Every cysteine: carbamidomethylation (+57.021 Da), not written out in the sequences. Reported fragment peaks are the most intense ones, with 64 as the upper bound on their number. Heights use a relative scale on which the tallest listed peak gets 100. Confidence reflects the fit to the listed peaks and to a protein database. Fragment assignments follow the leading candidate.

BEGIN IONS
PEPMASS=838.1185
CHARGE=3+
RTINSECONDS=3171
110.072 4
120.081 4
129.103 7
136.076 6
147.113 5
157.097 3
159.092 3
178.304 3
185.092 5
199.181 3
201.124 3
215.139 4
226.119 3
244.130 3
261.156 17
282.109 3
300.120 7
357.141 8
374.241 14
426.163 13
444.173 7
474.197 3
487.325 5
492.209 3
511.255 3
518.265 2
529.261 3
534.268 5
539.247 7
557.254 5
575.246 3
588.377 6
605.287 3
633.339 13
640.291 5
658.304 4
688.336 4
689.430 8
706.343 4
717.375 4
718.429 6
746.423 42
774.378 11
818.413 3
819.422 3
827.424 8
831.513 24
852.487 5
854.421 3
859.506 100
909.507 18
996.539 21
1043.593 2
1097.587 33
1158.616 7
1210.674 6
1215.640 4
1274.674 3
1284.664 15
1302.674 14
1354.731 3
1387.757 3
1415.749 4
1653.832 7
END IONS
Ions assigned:
147.113 y1
261.156 y2
374.241 y3
487.325 y4
588.377 y5
852.487 y7
909.507 y8
996.539 y9
1097.587 y10
1210.674 y11
1354.731 y13
1653.832 y16
827.424 y16^2+
534.268 b4
633.339 b5
746.423 b6
859.506 b7
1043.593 b9
1158.616 b10
1215.640 b11
1302.674 b12
1415.749 b13
129.103 y1-H2O
244.130 y2-NH3
818.413 y16-H2O^2+
1284.664 b12-H2O
718.429 a6
831.513 a7
1274.674 a12
1387.757 a13
157.097 internal-PS-CO
185.092 internal-PS
201.124 internal-SI
215.139 internal-IT
282.109 internal-PSD-H2O
300.120 internal-PSD
357.141 internal-PSDG
444.173 internal-PSDGS
120.081 Imm-F
136.076 Imm-Y
Putative peptide: TRFEVLIPSDGSITSGYTTIINK - very strong
Calculated mass: 2511.3221 Da; Explained intensity: 81%; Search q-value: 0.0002; Precursor neutral mass: 2511.334 Da

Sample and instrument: The protein sample was treated with trypsin for digestion. Spectra from Orbitrap Fusion Lumos, fragmentation method HCD.